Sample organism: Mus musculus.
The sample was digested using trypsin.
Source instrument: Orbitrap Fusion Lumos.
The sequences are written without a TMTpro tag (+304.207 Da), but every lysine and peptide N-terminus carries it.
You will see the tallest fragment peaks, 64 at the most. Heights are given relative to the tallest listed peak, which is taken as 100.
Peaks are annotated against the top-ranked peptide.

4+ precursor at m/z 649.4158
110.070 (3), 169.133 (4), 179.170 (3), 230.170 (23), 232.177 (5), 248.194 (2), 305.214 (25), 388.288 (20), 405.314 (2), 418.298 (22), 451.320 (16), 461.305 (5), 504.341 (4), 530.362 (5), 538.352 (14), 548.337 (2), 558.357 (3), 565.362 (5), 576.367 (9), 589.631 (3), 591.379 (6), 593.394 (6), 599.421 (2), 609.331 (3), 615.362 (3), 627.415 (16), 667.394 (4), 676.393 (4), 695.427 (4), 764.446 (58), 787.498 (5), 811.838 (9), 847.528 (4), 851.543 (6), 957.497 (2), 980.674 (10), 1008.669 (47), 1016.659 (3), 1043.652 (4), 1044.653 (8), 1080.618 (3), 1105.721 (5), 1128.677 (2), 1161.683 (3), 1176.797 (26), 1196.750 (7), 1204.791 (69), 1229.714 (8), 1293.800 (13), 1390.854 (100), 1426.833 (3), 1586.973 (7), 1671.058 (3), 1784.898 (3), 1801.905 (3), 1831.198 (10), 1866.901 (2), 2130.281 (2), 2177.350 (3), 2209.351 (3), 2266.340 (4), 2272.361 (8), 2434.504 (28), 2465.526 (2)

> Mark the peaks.
y1 +K 451.320, y2 +S 538.352, y3 +E 667.394, y4 +P 764.446, y5 +K 1196.750, y6 +P 1293.800, y7 +P 1390.854, y9 +PV 1586.973, y12 +SAK 2177.350, b1 +L 418.298, b3 +SA 576.367, b4 +K 1008.669, b5 +P 1105.721, b6 +V 1204.791, b9 +PPK 1831.198, b3-H2O 558.357, a4 980.674, a6 1176.797, internal-KP 530.362, internal-SAK 591.379, internal-PPK 627.415, whole tag 305.214

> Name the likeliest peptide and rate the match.
LSAKPVPPKPESK
Probability correct: 99%

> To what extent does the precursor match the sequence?
Theory gives m/z 649.4151; the error is then +1.1 ppm.

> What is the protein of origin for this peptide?
High mobility group nucleosome-binding domain-containing protein 3 (Hmgn3, Q9DCB1), residues 30 to 42.